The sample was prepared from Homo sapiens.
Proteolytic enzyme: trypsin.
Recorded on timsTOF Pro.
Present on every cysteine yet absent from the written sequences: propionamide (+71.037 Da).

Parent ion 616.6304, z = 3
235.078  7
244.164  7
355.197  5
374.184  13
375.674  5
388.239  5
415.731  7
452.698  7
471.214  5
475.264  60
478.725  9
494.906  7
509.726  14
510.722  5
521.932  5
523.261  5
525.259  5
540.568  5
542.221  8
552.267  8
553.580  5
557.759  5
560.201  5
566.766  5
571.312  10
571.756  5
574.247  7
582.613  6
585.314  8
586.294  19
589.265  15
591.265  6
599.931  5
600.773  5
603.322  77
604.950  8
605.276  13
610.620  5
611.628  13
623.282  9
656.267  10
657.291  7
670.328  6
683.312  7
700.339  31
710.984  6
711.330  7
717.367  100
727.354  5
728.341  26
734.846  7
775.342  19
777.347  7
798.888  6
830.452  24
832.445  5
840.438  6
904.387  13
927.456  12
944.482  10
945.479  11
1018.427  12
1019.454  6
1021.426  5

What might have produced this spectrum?
1) SM(+15.99)KPEWENLNQSNVR | 95%
2) SMKP(+15.99)EWENLNQSNVR | 5%

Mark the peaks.
mz,ion
235.078,b2
355.197,internal KPE
415.731,y7++
452.698,b7++
475.264,y4
509.726,b8++
542.221,internal PEWE
585.314,y5-H2O
586.294,y5-NH3
589.265,b5
603.322,y5
610.620,parent-H2O+++
623.282,b10++
656.267,internal PEWEN
700.339,y6-NH3
717.367,y6
734.846,y12-NH3++
775.342,b6
798.888,y13-NH3++
830.452,y7
904.387,b7
927.456,y8-NH3
944.482,y8
945.479,y8 isotope
1018.427,b8

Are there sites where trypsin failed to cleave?
Zero missed sites.

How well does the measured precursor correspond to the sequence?
The m/z should be 616.6283 in theory, so the error is +3.3 ppm.

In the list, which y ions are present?
y4, y5, y6, y7 and y8.